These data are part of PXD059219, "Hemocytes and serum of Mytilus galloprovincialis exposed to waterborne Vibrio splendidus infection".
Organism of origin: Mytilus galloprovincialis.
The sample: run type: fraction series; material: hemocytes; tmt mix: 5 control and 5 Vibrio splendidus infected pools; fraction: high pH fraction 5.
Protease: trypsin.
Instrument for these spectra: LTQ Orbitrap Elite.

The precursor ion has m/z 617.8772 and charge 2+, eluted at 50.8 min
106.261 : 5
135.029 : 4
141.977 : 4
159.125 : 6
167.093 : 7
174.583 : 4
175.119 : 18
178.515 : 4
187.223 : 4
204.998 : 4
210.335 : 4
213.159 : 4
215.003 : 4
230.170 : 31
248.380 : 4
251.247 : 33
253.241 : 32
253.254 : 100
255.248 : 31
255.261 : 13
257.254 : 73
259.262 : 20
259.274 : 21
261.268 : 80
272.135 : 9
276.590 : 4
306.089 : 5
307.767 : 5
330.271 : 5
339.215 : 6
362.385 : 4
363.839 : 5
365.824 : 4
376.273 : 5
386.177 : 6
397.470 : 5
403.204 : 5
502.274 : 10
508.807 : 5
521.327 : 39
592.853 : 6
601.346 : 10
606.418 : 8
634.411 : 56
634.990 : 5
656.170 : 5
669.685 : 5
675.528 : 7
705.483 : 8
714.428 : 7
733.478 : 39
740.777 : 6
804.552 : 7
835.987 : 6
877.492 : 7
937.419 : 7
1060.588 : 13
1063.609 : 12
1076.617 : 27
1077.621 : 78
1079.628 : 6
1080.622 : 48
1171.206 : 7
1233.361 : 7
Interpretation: K[TMT6plex]YLVVNNR, 90%
Modified residues: a TMT 6/10/11-plex tag on K1; Chemical formula: C53[13C]4H96N15[15N]O14; Theoretical neutral mass: 1233.7396 Da; Bond coverage: 6 of 7; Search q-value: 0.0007; Source protein: Uncharacterized protein (MGAL_10B068679, A0A8B6CG35); Species: Mytilus galloprovincialis
Assignments: 175.119 y1+; 230.170 tag ion; 272.135 y2-NH3+; 330.271 a1+; 386.177 y3-NH3+; 403.204 y3+; 502.274 y4+; 521.327 b2+; 601.346 y5+; 606.418 a3+; 634.411 b3+; 705.483 a4+; 714.428 y6+; 733.478 b4+; 877.492 y7+